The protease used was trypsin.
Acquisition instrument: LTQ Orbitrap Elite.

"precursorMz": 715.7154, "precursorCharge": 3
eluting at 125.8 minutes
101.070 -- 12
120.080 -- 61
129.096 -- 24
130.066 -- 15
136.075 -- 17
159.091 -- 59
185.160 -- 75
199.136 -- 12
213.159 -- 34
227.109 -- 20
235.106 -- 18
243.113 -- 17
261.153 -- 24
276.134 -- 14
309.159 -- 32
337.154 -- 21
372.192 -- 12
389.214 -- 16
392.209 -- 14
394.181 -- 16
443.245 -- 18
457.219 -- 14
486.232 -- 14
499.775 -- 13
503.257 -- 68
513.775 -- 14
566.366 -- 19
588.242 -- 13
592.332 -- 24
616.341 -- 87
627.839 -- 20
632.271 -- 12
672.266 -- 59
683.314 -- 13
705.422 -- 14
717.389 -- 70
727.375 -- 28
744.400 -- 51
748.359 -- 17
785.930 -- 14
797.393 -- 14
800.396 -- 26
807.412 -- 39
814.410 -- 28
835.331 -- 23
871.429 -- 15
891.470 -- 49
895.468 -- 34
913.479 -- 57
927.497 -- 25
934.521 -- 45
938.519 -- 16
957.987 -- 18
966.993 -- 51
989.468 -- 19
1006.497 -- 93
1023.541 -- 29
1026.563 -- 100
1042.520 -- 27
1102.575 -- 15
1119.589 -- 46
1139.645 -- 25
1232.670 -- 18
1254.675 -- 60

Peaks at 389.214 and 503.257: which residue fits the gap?
Observed difference: 114.043. Matching residue: asparagine (N). Residue mass: 114.043.

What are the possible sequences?
VLDTFHSILIDFQLNQNK, probability 99%

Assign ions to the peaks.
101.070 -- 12 immonium Q
120.080 -- 61 immonium F
129.096 -- 24 none
130.066 -- 15 none
136.075 -- 17 none
159.091 -- 59 none
185.160 -- 75 none
199.136 -- 12 none
213.159 -- 34 b2
227.109 -- 20 none
235.106 -- 18 none
243.113 -- 17 none
261.153 -- 24 y2
276.134 -- 14 internal FQ
309.159 -- 32 none
337.154 -- 21 none
372.192 -- 12 y3-17
389.214 -- 16 y3
392.209 -- 14 none
394.181 -- 16 none
443.245 -- 18 none
457.219 -- 14 none
486.232 -- 14 y4-17
499.775 -- 13 none
503.257 -- 68 y4
513.775 -- 14 none
566.366 -- 19 none
588.242 -- 13 none
592.332 -- 24 none
616.341 -- 87 y5
627.839 -- 20 b11^2+
632.271 -- 12 none
672.266 -- 59 none
683.314 -- 13 none
705.422 -- 14 none
717.389 -- 70 none
727.375 -- 28 y6-17
744.400 -- 51 y6
748.359 -- 17 none
785.930 -- 14 none
797.393 -- 14 none
800.396 -- 26 b7
807.412 -- 39 none
814.410 -- 28 none
835.331 -- 23 none
871.429 -- 15 none
891.470 -- 49 y7
895.468 -- 34 b8-18
913.479 -- 57 b8
927.497 -- 25 none
934.521 -- 45 none
938.519 -- 16 none
957.987 -- 18 y16-18^2+
966.993 -- 51 y16^2+
989.468 -- 19 y8-17
1006.497 -- 93 y8
1023.541 -- 29 y17^2+
1026.563 -- 100 b9
1042.520 -- 27 none
1102.575 -- 15 none
1119.589 -- 46 y9
1139.645 -- 25 b10
1232.670 -- 18 y10
1254.675 -- 60 b11

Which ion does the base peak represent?
That peak, m/z 1026.563, is b9: the first 9 residues (VLDTFHSIL), charge 1+.

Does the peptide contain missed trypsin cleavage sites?
No site was missed.